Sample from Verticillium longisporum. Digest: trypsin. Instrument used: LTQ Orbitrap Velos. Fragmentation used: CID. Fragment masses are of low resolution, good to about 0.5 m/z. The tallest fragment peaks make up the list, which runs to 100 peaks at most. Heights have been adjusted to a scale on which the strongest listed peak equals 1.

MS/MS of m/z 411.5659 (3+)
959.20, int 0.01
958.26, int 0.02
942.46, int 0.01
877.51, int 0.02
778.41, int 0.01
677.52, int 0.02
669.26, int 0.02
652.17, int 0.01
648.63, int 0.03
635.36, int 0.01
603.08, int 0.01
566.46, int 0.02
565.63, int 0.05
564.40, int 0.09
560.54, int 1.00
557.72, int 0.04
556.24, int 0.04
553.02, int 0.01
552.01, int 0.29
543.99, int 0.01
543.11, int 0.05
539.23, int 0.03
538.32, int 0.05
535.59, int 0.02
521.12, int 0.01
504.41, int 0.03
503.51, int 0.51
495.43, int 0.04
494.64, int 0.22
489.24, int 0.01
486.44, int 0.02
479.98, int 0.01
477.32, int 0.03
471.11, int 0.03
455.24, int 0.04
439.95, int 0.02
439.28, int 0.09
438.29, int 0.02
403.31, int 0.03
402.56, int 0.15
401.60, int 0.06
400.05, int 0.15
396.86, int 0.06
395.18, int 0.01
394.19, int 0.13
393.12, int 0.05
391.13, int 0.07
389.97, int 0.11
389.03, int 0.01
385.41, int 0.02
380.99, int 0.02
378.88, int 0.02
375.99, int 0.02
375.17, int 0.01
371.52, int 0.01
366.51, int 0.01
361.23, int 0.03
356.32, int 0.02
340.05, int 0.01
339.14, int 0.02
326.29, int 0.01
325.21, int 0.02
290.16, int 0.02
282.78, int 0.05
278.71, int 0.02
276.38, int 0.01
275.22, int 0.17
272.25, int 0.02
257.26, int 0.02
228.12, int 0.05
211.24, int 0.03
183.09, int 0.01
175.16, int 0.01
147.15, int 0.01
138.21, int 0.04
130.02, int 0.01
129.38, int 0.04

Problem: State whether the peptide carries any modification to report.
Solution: No, none to report.

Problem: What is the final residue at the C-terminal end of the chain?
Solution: K (lysine).

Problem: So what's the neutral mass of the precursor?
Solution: That works out to 1231.676 Da: (m/z − 1.00728) × 3.

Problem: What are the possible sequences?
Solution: INQVTLSSDKK (0.99)

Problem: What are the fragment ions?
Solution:
- 138.21: y2^2
- 228.12: b2
- 257.26: y2-H2O
- 275.22: y2
- 278.71: b5^2
- 282.78: y5^2
- 356.32: b3
- 389.97: y7^2
- 439.28: y8^2
- 455.24: b4
- 477.32: y4
- 494.64: y9-H2O^2 or y9-NH3^2
- 503.51: y9^2
- 538.32: b5-H2O
- 556.24: b5
- 560.54: y10^2
- 564.40: y5
- 669.26: b6